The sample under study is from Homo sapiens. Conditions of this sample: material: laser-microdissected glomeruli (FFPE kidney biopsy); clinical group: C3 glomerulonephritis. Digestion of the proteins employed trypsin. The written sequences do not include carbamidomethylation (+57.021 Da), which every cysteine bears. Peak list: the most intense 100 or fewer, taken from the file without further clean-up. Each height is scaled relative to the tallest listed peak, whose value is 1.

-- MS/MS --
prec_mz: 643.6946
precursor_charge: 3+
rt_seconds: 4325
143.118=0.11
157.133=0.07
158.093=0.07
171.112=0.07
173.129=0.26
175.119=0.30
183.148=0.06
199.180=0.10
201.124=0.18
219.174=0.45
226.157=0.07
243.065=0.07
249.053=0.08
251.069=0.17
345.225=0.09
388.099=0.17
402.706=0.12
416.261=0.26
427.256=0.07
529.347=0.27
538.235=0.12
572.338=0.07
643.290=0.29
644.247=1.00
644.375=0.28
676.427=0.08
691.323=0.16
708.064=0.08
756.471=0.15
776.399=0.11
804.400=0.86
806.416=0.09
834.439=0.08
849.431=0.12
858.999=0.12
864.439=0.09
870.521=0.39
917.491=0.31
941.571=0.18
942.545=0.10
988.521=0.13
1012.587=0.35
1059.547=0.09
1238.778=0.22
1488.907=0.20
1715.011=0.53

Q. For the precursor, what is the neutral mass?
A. Neutral mass: 1928.062 Da; formula: (m/z − 1.00728) × 3.

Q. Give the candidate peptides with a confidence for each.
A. TRNTMSLLAANNLLAGLR
Confidence: 0.99
Other candidates: none

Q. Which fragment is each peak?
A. 143.12 = internal GL-CO, 158.09 = y1-NH3, 171.11 = internal GL, 173.13 = internal SL-CO, 175.12 = y1, 201.12 = internal SL, 345.23 = y3, 402.71 = b7²⁺, 416.26 = y4, 427.26 = y8-NH3²⁺, 529.35 = y5, 691.32 = b6, 756.47 = y7, 804.40 = b7, 870.52 = y8, 917.49 = b8, 941.57 = y9, 988.52 = b9, 1012.59 = y10, 1059.55 = b10, 1238.78 = y12